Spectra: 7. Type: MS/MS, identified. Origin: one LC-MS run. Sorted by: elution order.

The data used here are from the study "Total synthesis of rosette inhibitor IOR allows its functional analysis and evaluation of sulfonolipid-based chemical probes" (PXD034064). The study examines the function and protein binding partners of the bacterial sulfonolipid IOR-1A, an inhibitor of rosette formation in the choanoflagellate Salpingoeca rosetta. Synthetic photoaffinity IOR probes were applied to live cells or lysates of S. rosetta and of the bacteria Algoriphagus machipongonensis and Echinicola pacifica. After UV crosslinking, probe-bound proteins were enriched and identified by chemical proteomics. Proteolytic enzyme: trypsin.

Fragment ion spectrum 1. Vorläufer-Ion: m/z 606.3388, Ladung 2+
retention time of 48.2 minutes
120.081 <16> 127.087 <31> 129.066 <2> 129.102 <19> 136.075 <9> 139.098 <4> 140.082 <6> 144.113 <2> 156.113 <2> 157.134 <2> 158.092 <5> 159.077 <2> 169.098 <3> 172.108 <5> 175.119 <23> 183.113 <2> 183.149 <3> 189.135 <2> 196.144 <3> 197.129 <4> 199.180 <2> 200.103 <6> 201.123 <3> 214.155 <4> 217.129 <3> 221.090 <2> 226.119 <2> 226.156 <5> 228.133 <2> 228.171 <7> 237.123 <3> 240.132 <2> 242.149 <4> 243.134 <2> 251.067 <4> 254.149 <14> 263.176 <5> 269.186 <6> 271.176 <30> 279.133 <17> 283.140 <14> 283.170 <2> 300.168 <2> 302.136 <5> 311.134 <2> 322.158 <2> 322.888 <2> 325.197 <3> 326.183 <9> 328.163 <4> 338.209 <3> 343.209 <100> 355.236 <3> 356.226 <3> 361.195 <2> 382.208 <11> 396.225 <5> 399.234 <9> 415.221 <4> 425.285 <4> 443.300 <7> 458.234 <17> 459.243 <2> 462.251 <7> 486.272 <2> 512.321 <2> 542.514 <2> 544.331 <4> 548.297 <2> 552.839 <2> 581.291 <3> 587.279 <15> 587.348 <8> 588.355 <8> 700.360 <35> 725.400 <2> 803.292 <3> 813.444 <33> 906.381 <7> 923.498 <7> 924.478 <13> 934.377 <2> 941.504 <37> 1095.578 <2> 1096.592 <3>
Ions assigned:
- y1-NH3, 158.092
- int(PA), 169.098
- y1, 175.119
- int(QL-CO), 214.155
- int(QL), 242.149
- int(LE), 243.134
- b2-NH3, 254.149
- b2, 271.176
- int(K[Carbamyl]Q), 300.168
- y3-H2O, 325.197
- y3-NH3, 326.183
- y3, 343.209
- int(QLL), 355.236
- b3-NH3, 382.208
- b3, 399.234
- y4, 458.234
- y8-H2O++, 462.251
- b4, 512.321
- y9-NH3++, 548.297
- y5, 587.279
- y6, 700.360
- y7, 813.444
- y8-H2O, 923.498
- y8-NH3, 924.478
- y8, 941.504
- y9-NH3, 1095.578
Proposed sequence: VK[Carbamyl]QLLEDPAR
Confidence in the match: 0.90
Next best: none found
Precursor error: -3.2 ppm | Backbone bonds with an ion: 7 of 9

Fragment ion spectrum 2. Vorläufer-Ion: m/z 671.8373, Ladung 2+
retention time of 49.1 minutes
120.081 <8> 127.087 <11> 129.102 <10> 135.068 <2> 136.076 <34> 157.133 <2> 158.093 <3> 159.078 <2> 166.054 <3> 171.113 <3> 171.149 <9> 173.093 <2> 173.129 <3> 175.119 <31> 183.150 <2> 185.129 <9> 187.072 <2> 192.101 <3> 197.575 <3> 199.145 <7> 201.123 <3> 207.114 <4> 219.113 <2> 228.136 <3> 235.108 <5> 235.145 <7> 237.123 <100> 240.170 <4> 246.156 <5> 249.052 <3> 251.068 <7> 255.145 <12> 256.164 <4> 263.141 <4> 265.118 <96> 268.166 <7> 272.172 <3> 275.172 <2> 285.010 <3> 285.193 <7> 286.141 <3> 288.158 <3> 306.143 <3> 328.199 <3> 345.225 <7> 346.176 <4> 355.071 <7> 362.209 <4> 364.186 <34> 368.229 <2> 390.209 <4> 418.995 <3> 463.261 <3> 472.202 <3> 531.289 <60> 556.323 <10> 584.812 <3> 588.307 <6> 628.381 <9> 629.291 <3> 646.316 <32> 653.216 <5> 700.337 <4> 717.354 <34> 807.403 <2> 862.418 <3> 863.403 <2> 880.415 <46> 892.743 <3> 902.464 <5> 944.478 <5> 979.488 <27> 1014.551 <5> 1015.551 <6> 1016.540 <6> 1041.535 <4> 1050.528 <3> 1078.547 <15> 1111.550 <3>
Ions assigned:
- imm(Y), 136.076
- y1-NH3, 158.093
- int(AN[Deamidated]-CO), 159.078
- int(VA), 171.113
- int(VV-CO), 171.149
- y1, 175.119
- int(AN[Deamidated]), 187.072
- int(VV), 199.145
- int(YA-CO), 207.114
- int(YA), 235.108
- int(YV-CO), 235.145
- a2, 237.123
- y2, 246.156
- int(YV), 263.141
- b2, 265.118
- int(GEV), 286.141
- y3-NH3, 328.199
- y3, 345.225
- b3-H2O, 346.176
- int(YVV), 362.209
- b3, 364.186
- b4, 463.261
- y5, 531.289
- y6-NH3, 629.291
- y6, 646.316
- y7, 717.354
- y8, 880.415
- y9, 979.488
- y10, 1078.547
Proposed sequence: TYVVYAN[Deamidated]GEVAR
Confidence in the match: 0.99
Next best: none found
Precursor error: +2.7 ppm | Backbone bonds with an ion: 9 of 11

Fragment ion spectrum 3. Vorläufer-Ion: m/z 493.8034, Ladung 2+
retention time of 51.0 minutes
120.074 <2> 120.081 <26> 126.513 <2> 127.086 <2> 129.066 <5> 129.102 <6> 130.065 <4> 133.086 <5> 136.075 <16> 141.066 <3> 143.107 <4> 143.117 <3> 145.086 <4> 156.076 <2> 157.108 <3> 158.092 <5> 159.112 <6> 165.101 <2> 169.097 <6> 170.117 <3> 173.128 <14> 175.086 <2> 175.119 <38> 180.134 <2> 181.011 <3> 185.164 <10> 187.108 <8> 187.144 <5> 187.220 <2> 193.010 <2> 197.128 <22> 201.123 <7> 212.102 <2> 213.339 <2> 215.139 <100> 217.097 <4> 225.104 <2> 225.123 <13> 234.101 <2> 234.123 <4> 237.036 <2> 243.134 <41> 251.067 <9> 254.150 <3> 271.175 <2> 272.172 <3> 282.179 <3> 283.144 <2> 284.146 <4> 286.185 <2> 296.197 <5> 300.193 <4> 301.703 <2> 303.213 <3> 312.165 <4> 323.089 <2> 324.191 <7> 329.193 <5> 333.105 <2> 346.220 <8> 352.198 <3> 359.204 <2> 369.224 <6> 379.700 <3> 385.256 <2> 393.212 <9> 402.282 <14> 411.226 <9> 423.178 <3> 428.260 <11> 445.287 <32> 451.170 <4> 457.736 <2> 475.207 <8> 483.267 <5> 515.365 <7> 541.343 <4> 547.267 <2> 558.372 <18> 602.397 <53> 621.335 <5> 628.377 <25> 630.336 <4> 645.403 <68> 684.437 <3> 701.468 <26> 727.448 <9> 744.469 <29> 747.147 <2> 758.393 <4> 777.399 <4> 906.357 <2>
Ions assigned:
- y1-H2O, 157.108
- y1-NH3, 158.092
- int(VS-CO), 159.112
- int(VS-H2O), 169.097
- int(SI-CO), 173.128
- y1, 175.119
- int(VS), 187.108
- int(SI), 201.123
- a2, 215.139
- b2-H2O, 225.123
- b2, 243.134
- y4-NH3++, 271.175
- int(LVS-H2O), 282.179
- int(LVS), 300.193
- b3-H2O, 324.191
- y2-NH3, 329.193
- y2, 346.220
- b4-H2O, 411.226
- y3-NH3, 428.260
- y3, 445.287
- y4-NH3, 541.343
- y4, 558.372
- y5-NH3, 628.377
- y5, 645.403
- y6-NH3, 727.448
- y6, 744.469
Proposed sequence: ELVSIVK[Carbamyl]R
Confidence in the match: 0.90
Next best: none found
Precursor error: +0.2 ppm | Backbone bonds with an ion: 6 of 7

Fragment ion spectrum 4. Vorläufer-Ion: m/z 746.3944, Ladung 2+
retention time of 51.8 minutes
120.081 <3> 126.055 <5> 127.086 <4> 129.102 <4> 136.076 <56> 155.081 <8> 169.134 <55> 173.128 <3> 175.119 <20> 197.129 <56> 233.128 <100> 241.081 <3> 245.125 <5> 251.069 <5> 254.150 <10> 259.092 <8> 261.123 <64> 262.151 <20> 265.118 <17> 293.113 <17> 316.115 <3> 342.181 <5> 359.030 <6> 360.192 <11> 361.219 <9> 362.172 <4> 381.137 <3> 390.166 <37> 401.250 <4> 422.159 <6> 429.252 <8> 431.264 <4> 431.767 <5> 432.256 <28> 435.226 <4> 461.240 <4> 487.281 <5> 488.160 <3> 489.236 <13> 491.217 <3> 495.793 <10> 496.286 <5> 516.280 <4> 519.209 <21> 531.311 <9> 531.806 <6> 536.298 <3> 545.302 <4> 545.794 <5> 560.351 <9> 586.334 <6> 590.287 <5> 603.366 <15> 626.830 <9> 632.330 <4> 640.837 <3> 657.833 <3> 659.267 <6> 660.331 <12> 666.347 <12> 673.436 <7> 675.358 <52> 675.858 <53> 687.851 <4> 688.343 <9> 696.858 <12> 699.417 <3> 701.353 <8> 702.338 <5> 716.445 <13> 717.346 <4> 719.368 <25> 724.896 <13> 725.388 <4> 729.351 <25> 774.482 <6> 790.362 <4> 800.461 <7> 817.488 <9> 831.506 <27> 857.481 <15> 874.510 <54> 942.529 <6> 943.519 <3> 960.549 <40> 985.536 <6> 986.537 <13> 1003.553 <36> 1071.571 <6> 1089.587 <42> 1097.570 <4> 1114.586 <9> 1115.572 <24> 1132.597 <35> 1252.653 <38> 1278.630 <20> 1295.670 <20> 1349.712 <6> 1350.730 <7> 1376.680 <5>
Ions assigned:
- imm(Y), 136.076
- a2, 169.134
- y1, 175.119
- b2, 197.129
- int(PY-CO), 233.128
- int(EE-H2O), 241.081
- y2-NH3, 245.125
- int(EE), 259.092
- int(PY), 261.123
- y2, 262.151
- int(YE-CO), 265.118
- int(YE), 293.113
- int(EEG), 316.115
- b3-H2O, 342.181
- b3, 360.192
- y3, 361.219
- int(PYE), 390.166
- int(YEE), 422.159
- y8-NH3++, 429.252
- y4, 432.256
- a4, 461.240
- b4, 489.236
- int(PYEE), 519.209
- y5-NH3, 586.334
- y12-H2O++, 687.851
- y12-NH3++, 688.343
- y12++, 696.858
- y6-NH3, 699.417
- y6, 716.445
- y7-NH3, 800.461
- y7, 817.488
- y8-NH3, 857.481
- y8, 874.510
- y9-H2O, 985.536
- y9-NH3, 986.537
- y9, 1003.553
- y10-H2O, 1114.586
- y10-NH3, 1115.572
- y10, 1132.597
- y11-NH3, 1278.630
- y11, 1295.670
Proposed sequence: VPYEEGTLK[Carbamyl]AVSR
Confidence in the match: 0.90
Next best: none found
Precursor error: +0.9 ppm | Backbone bonds with an ion: 11 of 12

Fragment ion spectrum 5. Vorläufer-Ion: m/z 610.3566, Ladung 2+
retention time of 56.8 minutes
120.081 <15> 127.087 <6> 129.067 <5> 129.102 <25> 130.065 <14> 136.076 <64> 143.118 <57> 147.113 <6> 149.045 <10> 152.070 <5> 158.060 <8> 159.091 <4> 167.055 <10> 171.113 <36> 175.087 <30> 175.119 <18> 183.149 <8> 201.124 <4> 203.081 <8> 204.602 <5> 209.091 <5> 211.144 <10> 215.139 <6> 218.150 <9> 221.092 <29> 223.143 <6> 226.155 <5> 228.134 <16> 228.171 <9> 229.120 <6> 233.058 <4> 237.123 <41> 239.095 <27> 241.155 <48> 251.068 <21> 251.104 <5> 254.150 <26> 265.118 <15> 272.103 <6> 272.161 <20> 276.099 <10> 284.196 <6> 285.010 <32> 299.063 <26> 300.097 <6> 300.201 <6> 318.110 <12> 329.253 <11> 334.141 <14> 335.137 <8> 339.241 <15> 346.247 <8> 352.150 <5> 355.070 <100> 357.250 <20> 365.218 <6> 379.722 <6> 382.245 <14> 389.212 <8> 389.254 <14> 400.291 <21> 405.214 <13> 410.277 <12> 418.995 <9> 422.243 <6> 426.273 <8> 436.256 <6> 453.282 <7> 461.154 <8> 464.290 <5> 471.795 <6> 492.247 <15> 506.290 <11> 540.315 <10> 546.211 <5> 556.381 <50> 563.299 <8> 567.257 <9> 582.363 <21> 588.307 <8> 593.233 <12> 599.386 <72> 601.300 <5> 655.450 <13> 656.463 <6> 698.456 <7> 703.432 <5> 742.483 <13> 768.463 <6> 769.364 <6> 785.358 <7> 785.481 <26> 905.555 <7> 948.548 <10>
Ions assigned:
- y1-H2O, 129.102
- imm(Y), 136.076
- a2, 143.118
- y1, 147.113
- b2, 171.113
- y2-NH3, 201.124
- y2, 218.150
- b3-H2O, 254.150
- b3, 272.161
- y5++, 300.201
- int(TYS-H2O), 334.141
- int(TYS), 352.150
- int(PLK[Carbamyl]), 382.245
- y3, 389.254
- int(PLK[Carbamyl]A), 453.282
- y5-NH3, 582.363
- y5, 599.386
- y6, 698.456
- y7-NH3, 768.463
- y7, 785.481
- y8, 948.548
Proposed sequence: GLTYSVPLK[Carbamyl]AK
Confidence in the match: 0.90
Next best: none found
Precursor error: +1.2 ppm | Backbone bonds with an ion: 8 of 10

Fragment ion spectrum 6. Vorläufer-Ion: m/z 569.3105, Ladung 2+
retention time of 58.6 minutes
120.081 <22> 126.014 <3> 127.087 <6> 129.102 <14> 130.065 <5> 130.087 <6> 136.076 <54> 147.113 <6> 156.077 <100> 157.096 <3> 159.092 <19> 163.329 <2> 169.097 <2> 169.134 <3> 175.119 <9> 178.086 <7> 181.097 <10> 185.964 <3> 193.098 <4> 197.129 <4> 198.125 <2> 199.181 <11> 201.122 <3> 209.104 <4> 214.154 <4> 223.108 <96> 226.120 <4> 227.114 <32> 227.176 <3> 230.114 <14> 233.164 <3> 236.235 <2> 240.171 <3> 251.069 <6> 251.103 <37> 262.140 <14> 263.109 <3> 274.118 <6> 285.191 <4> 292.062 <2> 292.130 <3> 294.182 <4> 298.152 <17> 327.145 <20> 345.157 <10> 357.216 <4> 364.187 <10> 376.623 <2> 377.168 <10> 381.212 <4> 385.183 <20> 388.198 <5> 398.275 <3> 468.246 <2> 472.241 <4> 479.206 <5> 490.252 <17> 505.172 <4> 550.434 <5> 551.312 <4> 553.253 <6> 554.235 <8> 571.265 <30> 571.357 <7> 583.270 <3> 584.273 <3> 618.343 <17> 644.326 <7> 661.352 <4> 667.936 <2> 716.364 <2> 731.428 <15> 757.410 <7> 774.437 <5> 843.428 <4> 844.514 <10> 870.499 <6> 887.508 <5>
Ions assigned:
- y1-H2O, 129.102
- y1-NH3, 130.087
- imm(Y), 136.076
- y1, 147.113
- a2, 223.108
- b2, 251.103
- y2, 262.140
- b3, 364.187
- y3, 377.168
- int(LIK[Carbamyl]), 398.275
- y4-H2O, 472.241
- y4, 490.252
- y5-NH3, 644.326
- y5, 661.352
- y6-NH3, 757.410
- y6, 774.437
- y7-NH3, 870.499
Proposed sequence: SYLIK[Carbamyl]LDDK
Confidence in the match: 0.90
Next best: none found
Precursor error: -1.1 ppm | Backbone bonds with an ion: 7 of 8

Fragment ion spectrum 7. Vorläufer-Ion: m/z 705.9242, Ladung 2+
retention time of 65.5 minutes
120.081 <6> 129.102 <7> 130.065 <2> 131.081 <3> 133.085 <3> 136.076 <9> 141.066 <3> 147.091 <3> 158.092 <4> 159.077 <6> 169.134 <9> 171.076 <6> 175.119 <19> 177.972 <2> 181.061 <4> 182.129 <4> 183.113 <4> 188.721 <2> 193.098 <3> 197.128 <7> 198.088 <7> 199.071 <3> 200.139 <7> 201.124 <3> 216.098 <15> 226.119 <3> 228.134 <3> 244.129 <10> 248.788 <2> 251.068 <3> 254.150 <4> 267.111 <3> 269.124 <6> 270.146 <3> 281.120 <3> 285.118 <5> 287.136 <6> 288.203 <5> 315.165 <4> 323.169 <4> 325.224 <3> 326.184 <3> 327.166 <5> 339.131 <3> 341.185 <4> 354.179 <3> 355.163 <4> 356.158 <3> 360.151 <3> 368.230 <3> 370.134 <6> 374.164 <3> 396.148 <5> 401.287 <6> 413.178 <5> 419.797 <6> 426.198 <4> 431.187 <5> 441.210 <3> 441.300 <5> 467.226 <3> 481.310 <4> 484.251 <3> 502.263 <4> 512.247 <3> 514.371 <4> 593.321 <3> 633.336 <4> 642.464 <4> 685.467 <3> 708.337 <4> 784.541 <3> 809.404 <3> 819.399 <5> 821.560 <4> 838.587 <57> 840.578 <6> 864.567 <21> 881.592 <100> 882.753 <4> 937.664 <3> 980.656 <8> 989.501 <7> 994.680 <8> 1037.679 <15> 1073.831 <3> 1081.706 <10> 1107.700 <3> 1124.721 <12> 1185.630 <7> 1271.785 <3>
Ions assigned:
- a2, 131.081
- b2-H2O, 141.066
- y1-NH3, 158.092
- b2, 159.077
- int(VP-CO), 169.134
- y1, 175.119
- int(VP), 197.128
- int(SQ-H2O), 198.088
- int(SQ), 216.098
- int(SGV-H2O), 226.119
- int(SGV), 244.129
- int(GVP), 254.150
- b3-H2O, 269.124
- b3, 287.136
- y2, 288.203
- b4-H2O, 356.158
- int(SQSG), 360.151
- int(PVK[Carbamyl]), 368.230
- b4, 374.164
- y3, 401.287
- b5-H2O, 413.178
- b5, 431.187
- y7++, 441.300
- int(PVK[Carbamyl]L), 481.310
- b6-H2O, 512.247
- y4, 514.371
- y5, 685.467
- y6, 784.541
- y7-NH3, 864.567
- y7, 881.592
- y8, 980.656
- y9, 1037.679
- y10-NH3, 1107.700
- y10, 1124.721
Proposed sequence: ASQSGVPVK[Carbamyl]LIIR
Confidence in the match: 0.90
Next best: none found
Precursor error: -1.1 ppm | Backbone bonds with an ion: 11 of 12